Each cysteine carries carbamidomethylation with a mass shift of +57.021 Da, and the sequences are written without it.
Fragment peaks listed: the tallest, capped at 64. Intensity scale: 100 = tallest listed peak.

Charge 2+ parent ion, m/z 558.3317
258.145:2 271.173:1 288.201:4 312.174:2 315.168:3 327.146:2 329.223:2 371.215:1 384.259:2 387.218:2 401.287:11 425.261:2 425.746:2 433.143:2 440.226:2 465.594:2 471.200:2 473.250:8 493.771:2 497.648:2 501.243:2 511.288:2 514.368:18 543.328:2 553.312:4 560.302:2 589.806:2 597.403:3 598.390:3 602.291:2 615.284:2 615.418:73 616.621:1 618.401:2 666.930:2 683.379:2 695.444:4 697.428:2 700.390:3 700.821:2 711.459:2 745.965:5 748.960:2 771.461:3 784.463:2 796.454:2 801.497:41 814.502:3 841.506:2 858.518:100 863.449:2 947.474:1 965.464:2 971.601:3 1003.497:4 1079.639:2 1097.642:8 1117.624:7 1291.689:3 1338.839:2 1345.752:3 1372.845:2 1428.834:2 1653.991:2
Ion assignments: [(258.145, "b3"), (271.173, "y2-NH3"), (288.201, "y2"), (315.168, "b4"), (384.259, "y3-NH3"), (401.287, "y3"), (473.250, "a5"), (501.243, "b5"), (514.368, "y4"), (597.403, "y5-H2O"), (598.390, "y5-NH3"), (602.291, "b6"), (615.418, "y5"), (784.463, "y6-NH3"), (801.497, "y6"), (858.518, "y7"), (971.601, "y8")]
Sequence: SGLGWTIILR (99%)
Formula: C52H86N14O13
Precursor mass error: -0.9 ppm
Protein's organism: Mus musculus
Observed mass: 1114.649 Da
Peptide ends: one end was not made by the enzyme

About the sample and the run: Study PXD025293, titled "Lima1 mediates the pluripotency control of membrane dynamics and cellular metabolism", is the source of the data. Source species: Mus musculus. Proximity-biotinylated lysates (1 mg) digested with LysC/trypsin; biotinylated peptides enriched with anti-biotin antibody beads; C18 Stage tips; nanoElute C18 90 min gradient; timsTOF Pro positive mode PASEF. Sample conditions: treatment: proximity-dependent biotinylation of Lima1 interactors; extract: anti-biotin antibody enrichment of biotinylated peptides. Digestion enzyme: trypsin. Acquisition was done on timsTOF Pro. Peaks come from MaxQuant's processed lists, in which most multiply charged fragments are given as 1+.